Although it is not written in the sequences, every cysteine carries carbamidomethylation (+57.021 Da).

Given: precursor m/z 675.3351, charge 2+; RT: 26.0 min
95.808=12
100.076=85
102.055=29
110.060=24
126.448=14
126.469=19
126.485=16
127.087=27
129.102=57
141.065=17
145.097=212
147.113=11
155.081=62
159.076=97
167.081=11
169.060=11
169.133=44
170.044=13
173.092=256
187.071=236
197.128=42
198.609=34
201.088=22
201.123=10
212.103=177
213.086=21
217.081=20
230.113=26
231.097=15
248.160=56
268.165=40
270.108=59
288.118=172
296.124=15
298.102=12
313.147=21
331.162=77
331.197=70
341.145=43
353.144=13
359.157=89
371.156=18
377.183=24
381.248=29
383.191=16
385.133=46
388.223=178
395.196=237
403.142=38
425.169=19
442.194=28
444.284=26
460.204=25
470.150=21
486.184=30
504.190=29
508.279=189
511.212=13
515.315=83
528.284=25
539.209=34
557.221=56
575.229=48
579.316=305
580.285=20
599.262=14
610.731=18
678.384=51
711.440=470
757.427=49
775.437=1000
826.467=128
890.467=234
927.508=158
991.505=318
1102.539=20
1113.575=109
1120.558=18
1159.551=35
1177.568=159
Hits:
#1 ATGETDPVAIM(+15.99)TK, 0.99
Modified residues: oxidation on M11 | Chemical formula: C56H96N14O22S | Explained intensity: 90% | Bonds covered: 11 of 12 | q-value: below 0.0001 | Stretches of unproven order: A1-T2
Interpreted peaks:
E immonium 102.055
y1-H2O 129.102
TG-H2O internal 141.065
a2 145.097
y1 147.113
b2-H2O 155.081
TG internal 159.076
GE-H2O internal 169.060
PV-CO internal 169.133
b2 173.092
GE internal 187.071
PV internal 197.128
b3-H2O 212.103
DP internal 213.086
TD internal 217.081
b3 230.113
ET internal 231.097
y2 248.160
PVA internal 268.165
TGE-H2O internal 270.108
TGE internal 288.118
a4 331.162
y3-CH4SO 331.197
b4-H2O 341.145
b4 359.157
y3-H2O 377.183
PVAI internal 381.248
DPVA internal 383.191
y7++ 388.223
y3 395.196
b5-H2O 442.194
y4-CH4SO 444.284
b5 460.204
y4 508.279
y5-CH4SO 515.315
PVAIM(+15.99) internal 528.284
b6-H2O 557.221
b6 575.229
y5 579.316
y11-H2O++ 580.285
y6 678.384
y7-CH4SO 711.440
y7-H2O 757.427
y7 775.437
y8-CH4SO 826.467
y8 890.467
y9-CH4SO 927.508
y9 991.505
y10-H2O 1102.539
y11-CH4SO 1113.575
y10 1120.558
y11 1177.568

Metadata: This one is from Sordaria macrospora. Sample details: strain: R19027 (wild type); genotype: wild type; genome: PRJNA391581; material: mycelium; time: 7 days; medium: BMM liquid medium; method: trypsin digestion, pH 8. Enzyme used for proteolysis: trypsin.